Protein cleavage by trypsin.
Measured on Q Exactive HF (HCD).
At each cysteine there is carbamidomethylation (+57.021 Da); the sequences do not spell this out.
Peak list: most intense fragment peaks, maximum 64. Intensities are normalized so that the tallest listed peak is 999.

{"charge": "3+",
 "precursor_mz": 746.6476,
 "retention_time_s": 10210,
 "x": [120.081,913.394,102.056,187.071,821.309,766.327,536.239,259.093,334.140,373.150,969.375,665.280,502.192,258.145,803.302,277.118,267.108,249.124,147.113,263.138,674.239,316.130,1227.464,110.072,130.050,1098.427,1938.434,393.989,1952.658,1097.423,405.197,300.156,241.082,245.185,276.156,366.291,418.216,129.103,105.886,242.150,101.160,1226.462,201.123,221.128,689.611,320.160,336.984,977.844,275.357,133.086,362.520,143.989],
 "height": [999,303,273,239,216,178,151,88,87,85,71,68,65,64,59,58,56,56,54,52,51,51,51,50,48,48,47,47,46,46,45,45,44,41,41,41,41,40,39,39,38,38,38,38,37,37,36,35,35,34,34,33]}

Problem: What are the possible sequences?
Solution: EHYDEFFEEVFTEMEEK
Probability correct: 99%

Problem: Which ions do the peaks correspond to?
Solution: [(120.08, "F immonium"), (913.39, "y7"), (102.06, "a1"), (821.31, "b6"), (766.33, "y6"), (536.24, "y4"), (259.09, "internal-EE"), (665.28, "y5"), (258.15, "y2-H2O"), (803.30, "b6-H2O"), (277.12, "internal-EF"), (267.11, "b2"), (249.12, "internal-FT"), (147.11, "y1"), (674.24, "b5"), (1227.46, "b9 M+1"), (110.07, "H immonium"), (1098.43, "b8 M+1"), (1097.42, "b8"), (405.20, "y3"), (241.08, "internal-EE-H2O"), (276.16, "y2"), (129.10, "y1-H2O"), (1226.46, "b9"), (221.13, "internal-FT-CO")]